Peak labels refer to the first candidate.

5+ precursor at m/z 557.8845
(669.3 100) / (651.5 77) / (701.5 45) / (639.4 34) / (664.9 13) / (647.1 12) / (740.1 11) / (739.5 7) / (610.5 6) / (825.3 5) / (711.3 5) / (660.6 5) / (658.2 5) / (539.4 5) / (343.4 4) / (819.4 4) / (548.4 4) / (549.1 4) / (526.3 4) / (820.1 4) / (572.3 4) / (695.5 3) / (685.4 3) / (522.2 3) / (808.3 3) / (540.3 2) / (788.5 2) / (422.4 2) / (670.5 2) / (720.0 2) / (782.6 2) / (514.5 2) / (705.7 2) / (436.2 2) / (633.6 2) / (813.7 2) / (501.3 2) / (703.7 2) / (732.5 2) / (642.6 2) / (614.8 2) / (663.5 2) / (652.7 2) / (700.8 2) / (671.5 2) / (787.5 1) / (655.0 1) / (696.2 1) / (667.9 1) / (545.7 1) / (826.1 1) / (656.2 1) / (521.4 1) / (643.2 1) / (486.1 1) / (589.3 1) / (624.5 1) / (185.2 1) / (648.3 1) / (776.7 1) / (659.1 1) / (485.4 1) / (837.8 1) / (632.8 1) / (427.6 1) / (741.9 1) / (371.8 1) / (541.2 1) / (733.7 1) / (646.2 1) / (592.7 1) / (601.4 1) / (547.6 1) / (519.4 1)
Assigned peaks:
y_16(3+) 639.4
y_17(3+) 701.5
b_6 685.4
b_6(2+) 343.4
b_16(3+) 647.1
Best match: LAKQEDWSNVHYLTRPDLSQQEK, probability 0.99
PTMs: none
Molecular formula: C122H189N35O40
Matched intensity: 22%
Bond coverage: 3 of 22
Measured neutral mass: 2784.386 Da
Order taken from the database: L1-D6, S8-P16, D17-K23

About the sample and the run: This one is from Magallana gigas. Experimental condition: material: gill mitochondria. Cleavage enzyme: trypsin. The fragmentation method was CID. Expect fragment mass errors of up to 0.5 m/z.